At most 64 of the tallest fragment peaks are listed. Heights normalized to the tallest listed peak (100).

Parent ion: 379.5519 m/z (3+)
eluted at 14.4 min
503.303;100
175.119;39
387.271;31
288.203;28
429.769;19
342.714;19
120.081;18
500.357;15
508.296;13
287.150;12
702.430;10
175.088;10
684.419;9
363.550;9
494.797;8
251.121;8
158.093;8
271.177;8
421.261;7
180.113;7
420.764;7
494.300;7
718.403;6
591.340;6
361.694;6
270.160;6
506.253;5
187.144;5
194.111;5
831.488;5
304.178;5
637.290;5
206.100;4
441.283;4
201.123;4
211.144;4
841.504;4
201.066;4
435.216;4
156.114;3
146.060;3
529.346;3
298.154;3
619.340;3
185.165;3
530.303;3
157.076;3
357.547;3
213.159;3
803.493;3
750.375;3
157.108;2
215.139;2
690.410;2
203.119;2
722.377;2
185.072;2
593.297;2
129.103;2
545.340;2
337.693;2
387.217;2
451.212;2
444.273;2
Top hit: MFRW[Oxidation]LVLR
Match probability: 0.99
Calculated mass: 1135.6325 Da; Matched intensity: 60%
Annotation: 120.081 immonium F; 157.108 y1-H2O; 158.093 y1-NH3; 175.119 y1; 185.165 LV-CO internal; 213.159 LV internal; 251.121 a2; 271.177 y2-NH3; 288.203 y2; 304.178 FR internal; 387.271 y3; 429.769 y6++; 435.216 b3; 500.357 y4; 503.303 y7++; 506.253 FRW[Oxidation] internal; 619.340 FRW[Oxidation]L internal; 637.290 b4; 702.430 y5; 722.377 a5; 750.375 b5; 841.504 y6-NH3

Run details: The proteins had been digested by trypsin. These are HCD spectra.